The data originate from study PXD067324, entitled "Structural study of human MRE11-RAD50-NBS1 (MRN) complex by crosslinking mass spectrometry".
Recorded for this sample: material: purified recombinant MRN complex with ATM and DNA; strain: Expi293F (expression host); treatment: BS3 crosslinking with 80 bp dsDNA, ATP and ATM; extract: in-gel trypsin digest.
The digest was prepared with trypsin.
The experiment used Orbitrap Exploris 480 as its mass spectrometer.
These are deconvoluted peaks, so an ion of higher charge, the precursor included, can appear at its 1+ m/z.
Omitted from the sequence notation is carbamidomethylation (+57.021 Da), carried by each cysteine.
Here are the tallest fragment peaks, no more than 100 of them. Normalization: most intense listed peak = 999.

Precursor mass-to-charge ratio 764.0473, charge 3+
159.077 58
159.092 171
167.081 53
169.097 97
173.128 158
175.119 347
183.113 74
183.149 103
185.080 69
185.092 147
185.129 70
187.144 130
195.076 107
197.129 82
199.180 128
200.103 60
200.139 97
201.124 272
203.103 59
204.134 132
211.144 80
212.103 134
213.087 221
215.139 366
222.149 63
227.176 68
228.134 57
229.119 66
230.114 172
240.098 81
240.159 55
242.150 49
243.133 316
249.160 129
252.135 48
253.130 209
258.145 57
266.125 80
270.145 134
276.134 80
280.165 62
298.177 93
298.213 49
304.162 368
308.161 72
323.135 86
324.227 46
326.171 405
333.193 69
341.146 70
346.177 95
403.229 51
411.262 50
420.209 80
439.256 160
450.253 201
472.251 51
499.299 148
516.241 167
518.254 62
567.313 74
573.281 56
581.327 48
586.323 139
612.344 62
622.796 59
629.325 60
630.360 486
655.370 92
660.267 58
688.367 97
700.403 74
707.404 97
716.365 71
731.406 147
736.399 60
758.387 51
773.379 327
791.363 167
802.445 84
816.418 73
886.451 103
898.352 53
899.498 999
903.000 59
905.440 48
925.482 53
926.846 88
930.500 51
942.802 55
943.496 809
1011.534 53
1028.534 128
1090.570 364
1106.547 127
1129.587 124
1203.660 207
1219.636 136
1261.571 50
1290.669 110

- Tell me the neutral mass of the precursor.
  It comes to 2289.120 Da, via (m/z − 1.00728) × 3.

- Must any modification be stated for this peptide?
  Yes. To be listed: deamidation on Q12.

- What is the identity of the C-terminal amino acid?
  Lysine, written K.

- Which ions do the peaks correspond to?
  899.498  y8
630.360  y5
326.171  b3-18
215.139  a2
243.133  b2
450.253  y8^2
159.092  W immonium
791.363  b7
731.406  y6
270.145  internal-PAT
1028.534  y9
1129.587  y10
298.177  internal-PSL
802.445  y7
567.313  internal-PATPSL
333.193  y2
280.165  internal-PSL-18
612.344  y5-18
629.325  y11^2
660.267  b6-18
252.135  internal-PAT-18

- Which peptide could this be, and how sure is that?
  #1 IETSCSLLEQTQ(+0.98)PATPSLWK (99%)

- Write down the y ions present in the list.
  y2, y5, y6, y7, y8, y9, y10 and y11.

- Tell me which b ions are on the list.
  b2 and b7.

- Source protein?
  Nibrin (NBN, O60934), residues 483 to 502.